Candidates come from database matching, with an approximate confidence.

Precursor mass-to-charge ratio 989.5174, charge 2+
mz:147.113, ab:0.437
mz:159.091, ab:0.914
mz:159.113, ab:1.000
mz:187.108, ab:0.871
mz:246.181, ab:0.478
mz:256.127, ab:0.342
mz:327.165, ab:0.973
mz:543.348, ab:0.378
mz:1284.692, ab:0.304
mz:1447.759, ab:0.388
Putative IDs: {"SVSAWYGEVKDVNPSIVK": "90%"}
Modified residues: none
Matched intensity: 89%
Protein match: Cysteine-rich venom protein (A0A646QD27)
Location: 118-135
Measured neutral mass: 1977.020 Da
Stretches of unproven order: S1-V2, S3-N13, P14-I16
Annotated peaks: y1 at 147.11, imm W at 159.09, a2 at 159.11, b2 at 187.11, y2 at 246.18, b3-H2O at 256.13, b4-H2O at 327.17, y5 at 543.35

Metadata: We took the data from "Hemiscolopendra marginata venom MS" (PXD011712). The sample material stems from Hemiscolopendra marginata. Experimental condition: material: whole venom; treatment: spiked with E. coli protein standards. Protease for the digest: trypsin. MS instrument: Q Exactive.